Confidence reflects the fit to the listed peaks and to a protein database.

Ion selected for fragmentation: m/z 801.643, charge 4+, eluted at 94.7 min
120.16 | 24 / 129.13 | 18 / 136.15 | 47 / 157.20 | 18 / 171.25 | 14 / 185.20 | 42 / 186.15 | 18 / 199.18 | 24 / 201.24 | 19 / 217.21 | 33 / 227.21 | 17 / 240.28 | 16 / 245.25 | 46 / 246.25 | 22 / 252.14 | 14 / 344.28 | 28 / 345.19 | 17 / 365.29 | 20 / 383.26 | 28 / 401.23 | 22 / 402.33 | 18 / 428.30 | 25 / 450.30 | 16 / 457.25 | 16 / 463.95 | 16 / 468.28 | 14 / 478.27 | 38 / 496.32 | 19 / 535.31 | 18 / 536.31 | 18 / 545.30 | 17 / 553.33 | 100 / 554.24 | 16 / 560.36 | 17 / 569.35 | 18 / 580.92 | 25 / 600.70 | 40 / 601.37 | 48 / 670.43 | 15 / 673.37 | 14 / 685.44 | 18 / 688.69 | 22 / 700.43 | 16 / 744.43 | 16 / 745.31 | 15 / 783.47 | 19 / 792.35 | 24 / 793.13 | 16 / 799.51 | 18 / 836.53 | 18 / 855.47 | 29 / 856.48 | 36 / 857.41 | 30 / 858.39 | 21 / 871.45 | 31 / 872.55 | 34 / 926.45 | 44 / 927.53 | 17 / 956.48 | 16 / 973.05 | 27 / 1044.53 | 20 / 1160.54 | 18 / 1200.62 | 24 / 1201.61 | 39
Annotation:
457.25,y3
700.43,y6
401.23,y7^2+
685.44,y12^2+
799.51,y14^2+
569.35,b5
855.47,b8
926.45,b9
463.95,b9^2+
545.30,b10^2+
1160.54,b11
580.92,b11^2+
129.13,a1 or y1-H2O
428.30,b8^2+ or a4
973.05,y17^2+ or b18-H2O^2+
120.16,Imm-F
136.15,Imm-Y
927.53,b9 isotope
Proposed peptides:
1. RGELIGNDAYAVAEFVEKPDIDTAGDYFK - 0.90
Modifications: none
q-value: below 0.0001
Neutral mass: 3202.543 Da
Order taken from the database: R1-I5, G6-D8, V12-F15, V16-E17, K18-D22, A24-D26, Y27-K29

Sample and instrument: Taxonomy: Salmonella phage SPN3US. Sample conditions: material: cells; medium: M9CA medium with glucose. Protein cleavage by trypsin. The data come from Orbitrap Fusion Lumos. Expect fragment mass errors of up to 0.5 m/z.